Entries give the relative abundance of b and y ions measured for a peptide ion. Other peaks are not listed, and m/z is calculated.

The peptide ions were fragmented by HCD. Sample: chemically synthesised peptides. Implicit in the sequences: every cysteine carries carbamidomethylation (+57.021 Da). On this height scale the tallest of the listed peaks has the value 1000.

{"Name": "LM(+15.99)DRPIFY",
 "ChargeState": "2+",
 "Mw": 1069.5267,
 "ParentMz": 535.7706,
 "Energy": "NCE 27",
 "peakList": {"182.081": [628, "y1"], "261.127": [65, "b2"], "315.157": [69, "b5(2+)"], "329.150": [542, "y2"], "371.699": [291, "b6(2+)"], "376.154": [17, "b3"], "445.234": [370, "b7(2+)"], "479.229": [24, "y7(2+)"], "532.255": [84, "b4"], "539.286": [36, "y4"], "629.308": [64, "b5"], "695.388": [50, "y5"], "742.392": [1000, "b6"], "810.414": [472, "y6"], "889.460": [653, "b7"], "957.450": [247, "y7"]}}

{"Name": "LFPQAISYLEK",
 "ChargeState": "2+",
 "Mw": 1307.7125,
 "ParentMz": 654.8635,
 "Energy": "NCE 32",
 "peakList": {"147.113": [59, "y1"], "261.160": [74, "b2"], "276.155": [50, "y2"], "358.213": [2, "b3"], "376.713": [6, "y6(2+)"], "389.239": [36, "y3"], "476.261": [13, "y8(2+)"], "486.271": [3, "b4"], "524.787": [1000, "y9(2+)"], "552.303": [42, "y4"], "557.308": [6, "b5"], "598.322": [38, "y10(2+)"], "639.335": [146, "y5"], "752.419": [117, "y6"], "823.456": [417, "y7"], "920.488": [8, "b8"], "951.515": [146, "y8"], "1048.567": [334, "y9"], "1195.636": [3, "y10"]}}

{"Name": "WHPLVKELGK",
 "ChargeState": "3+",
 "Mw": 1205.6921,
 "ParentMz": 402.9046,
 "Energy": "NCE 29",
 "peakList": {"147.113": [229, "y1"], "204.134": [374, "y2"], "287.682": [74, "y5(2+)"], "317.218": [318, "y3"], "324.146": [1000, "b2"], "381.227": [13, "b6(2+)"], "393.758": [51, "y7(2+)"], "421.198": [47, "b3"], "442.284": [812, "y8(2+)"], "446.261": [434, "y4"], "510.814": [295, "y9(2+)"], "530.801": [18, "b9(2+)"], "534.282": [111, "b4"], "574.356": [400, "y5"], "633.351": [93, "b5"], "673.424": [422, "y6"], "786.508": [281, "y7"], "883.561": [162, "y8"]}}

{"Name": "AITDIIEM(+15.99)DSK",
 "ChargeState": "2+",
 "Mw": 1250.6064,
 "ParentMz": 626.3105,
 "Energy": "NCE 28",
 "peakList": {"147.113": [21, "y1"], "185.128": [534, "b2"], "234.145": [78, "y2"], "286.176": [107, "b3"], "349.172": [48, "y3"], "369.671": [5, "y6(2+)"], "401.203": [285, "b4"], "426.213": [40, "y7(2+)"], "483.726": [6, "y8(2+)"], "496.207": [102, "y4"], "514.287": [137, "b5"], "534.250": [129, "y9(2+)"], "590.792": [21, "y10(2+)"], "625.250": [388, "y5"], "627.371": [35, "b6"], "738.334": [750, "y6"], "756.414": [8, "b7"], "851.418": [299, "y7"], "903.449": [16, "b8"], "966.445": [338, "y8"], "1067.493": [1000, "y9"], "1180.577": [6, "y10"]}}

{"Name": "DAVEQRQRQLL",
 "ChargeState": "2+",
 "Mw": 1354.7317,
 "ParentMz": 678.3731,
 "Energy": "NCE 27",
 "peakList": {"132.102": [10, "y1"], "187.071": [45, "b2"], "245.186": [21, "y2"], "286.140": [34, "b3"], "373.245": [12, "y3"], "415.182": [12, "b4"], "471.286": [271, "y7(2+)"], "492.254": [100, "b8(2+)"], "529.346": [19, "y4"], "535.807": [16, "y8(2+)"], "556.284": [60, "b9(2+)"], "585.341": [15, "y9(2+)"], "612.826": [95, "b10(2+)"], "620.860": [1000, "y10(2+)"], "699.342": [35, "b6"], "827.401": [14, "b7"]}}

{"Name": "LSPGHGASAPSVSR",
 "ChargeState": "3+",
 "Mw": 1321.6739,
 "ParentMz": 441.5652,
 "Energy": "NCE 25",
 "peakList": {"175.119": [44, "y1"], "201.123": [271, "b2"], "273.156": [355, "y5(2+)"], "438.222": [23, "b10(2+)"], "448.251": [101, "y4"], "484.749": [179, "y10(2+)"], "492.257": [23, "b5"], "513.260": [79, "y11(2+)"], "545.304": [251, "y5"], "561.786": [1000, "y12(2+)"], "605.302": [266, "y13(2+)"], "703.373": [44, "y7"], "774.410": [24, "y8"], "778.384": [29, "b9"], "831.432": [75, "y9"]}}

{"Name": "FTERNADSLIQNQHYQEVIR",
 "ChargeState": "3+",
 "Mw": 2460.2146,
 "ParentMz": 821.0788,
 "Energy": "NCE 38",
 "peakList": {"175.119": [616, "y1"], "288.203": [122, "y2"], "387.271": [238, "y3"], "472.751": [229, "y7(2+)"], "516.314": [180, "y4"], "644.373": [460, "y5"], "807.436": [1000, "y6"], "834.374": [815, "b7"], "921.406": [747, "b8"], "944.495": [713, "y7"], "1034.490": [794, "b9"], "1072.553": [181, "y8"], "1147.574": [361, "b10"], "1186.596": [381, "y9"], "1275.633": [159, "b11"], "1314.655": [202, "y10"]}}

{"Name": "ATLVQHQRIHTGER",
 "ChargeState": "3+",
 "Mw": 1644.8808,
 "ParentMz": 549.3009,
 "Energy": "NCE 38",
 "peakList": {"173.092": [189, "b2"], "175.119": [353, "y1"], "286.176": [82, "b3"], "385.245": [55, "b4"], "434.741": [69, "y7(2+)"], "462.231": [94, "y4"], "498.770": [200, "y8(2+)"], "567.300": [569, "y9(2+)"], "599.290": [151, "y5"], "631.329": [869, "y10(2+)"], "680.863": [1000, "y11(2+)"], "712.374": [90, "y6"], "737.405": [738, "y12(2+)"], "787.929": [118, "y13(2+)"]}}

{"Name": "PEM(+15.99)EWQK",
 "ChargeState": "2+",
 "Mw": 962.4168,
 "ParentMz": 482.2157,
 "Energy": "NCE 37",
 "peakList": {"147.113": [1000, "y1"], "227.103": [880, "b2"], "275.171": [190, "y2"], "374.138": [309, "b3"], "461.251": [275, "y3"], "503.181": [394, "b4"], "737.329": [209, "y5"]}}

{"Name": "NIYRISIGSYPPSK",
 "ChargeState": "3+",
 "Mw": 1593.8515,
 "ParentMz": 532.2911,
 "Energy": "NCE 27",
 "peakList": {"147.113": [36, "y1"], "214.629": [26, "y4(2+)"], "228.134": [103, "b2"], "274.153": [10, "b4(2+)"], "296.160": [34, "y5(2+)"], "331.198": [38, "y3"], "368.187": [12, "y7(2+)"], "374.211": [37, "b6(2+)"], "428.250": [335, "y4"], "459.264": [9, "b8(2+)"], "547.299": [11, "b4"], "591.314": [59, "y5"], "602.838": [48, "y11(2+)"], "660.383": [29, "b5"], "678.346": [83, "y6"], "684.370": [1000, "y12(2+)"], "735.367": [285, "y7"], "740.912": [66, "y13(2+)"], "747.415": [94, "b6"], "848.451": [45, "y8"], "860.499": [25, "b7"], "917.520": [23, "b8"], "935.483": [21, "y9"], "1004.552": [19, "b9"], "1167.616": [7, "b10"]}}

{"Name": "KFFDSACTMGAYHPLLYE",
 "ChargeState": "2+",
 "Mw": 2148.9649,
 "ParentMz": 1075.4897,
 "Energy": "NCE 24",
 "peakList": {"276.171": [42, "b2"], "311.124": [48, "y2"], "423.239": [43, "b3"], "424.208": [27, "y3"], "538.266": [203, "b4"], "625.298": [24, "b5"], "634.345": [542, "y5"], "696.335": [75, "b6"], "758.821": [169, "b13(2+)"], "771.404": [114, "y6"], "807.347": [53, "b14(2+)"], "856.366": [73, "b7"], "863.889": [421, "b15(2+)"], "920.431": [1000, "b16(2+)"], "934.467": [54, "y7"], "937.908": [43, "y16(2+)"], "957.413": [50, "b8"], "1001.963": [614, "b17(2+)"], "1005.504": [36, "y8"], "1011.442": [94, "y17(2+)"], "1062.526": [119, "y9"], "1088.454": [91, "b9"], "1145.475": [31, "b10"], "1193.566": [45, "y10"], "1216.513": [39, "b11"], "1294.614": [51, "y11"], "1379.576": [54, "b12"], "1454.644": [41, "y12"], "1516.635": [97, "b13"]}}